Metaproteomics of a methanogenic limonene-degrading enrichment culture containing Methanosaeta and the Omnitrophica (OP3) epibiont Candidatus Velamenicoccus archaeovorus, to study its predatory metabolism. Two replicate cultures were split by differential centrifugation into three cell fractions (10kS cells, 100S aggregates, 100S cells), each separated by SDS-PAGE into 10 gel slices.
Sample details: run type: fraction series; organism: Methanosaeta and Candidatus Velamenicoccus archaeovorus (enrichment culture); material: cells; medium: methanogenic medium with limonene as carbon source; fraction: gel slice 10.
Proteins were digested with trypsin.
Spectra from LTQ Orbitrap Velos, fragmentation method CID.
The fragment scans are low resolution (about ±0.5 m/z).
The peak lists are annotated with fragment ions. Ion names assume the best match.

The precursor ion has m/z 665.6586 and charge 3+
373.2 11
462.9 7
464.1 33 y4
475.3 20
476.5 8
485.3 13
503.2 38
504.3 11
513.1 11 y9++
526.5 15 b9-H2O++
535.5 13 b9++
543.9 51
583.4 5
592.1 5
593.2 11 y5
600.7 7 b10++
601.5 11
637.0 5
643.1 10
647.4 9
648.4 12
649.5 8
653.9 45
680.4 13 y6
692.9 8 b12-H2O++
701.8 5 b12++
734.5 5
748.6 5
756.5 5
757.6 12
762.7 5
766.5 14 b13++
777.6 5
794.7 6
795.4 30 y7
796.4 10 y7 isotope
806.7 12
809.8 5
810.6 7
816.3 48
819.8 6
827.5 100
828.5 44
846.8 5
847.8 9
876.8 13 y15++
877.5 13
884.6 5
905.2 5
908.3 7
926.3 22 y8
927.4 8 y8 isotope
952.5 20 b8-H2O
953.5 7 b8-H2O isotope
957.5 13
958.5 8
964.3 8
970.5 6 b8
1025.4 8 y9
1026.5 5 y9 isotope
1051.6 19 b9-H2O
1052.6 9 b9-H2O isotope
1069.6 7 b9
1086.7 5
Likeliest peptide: ELDIRFPVVMDSEGTMR (prob. 99%)
Mass error: -3.1 ppm
Intensity explained: 32%
Cleavages seen: 7 of 16
Measured neutral mass: 1993.954 Da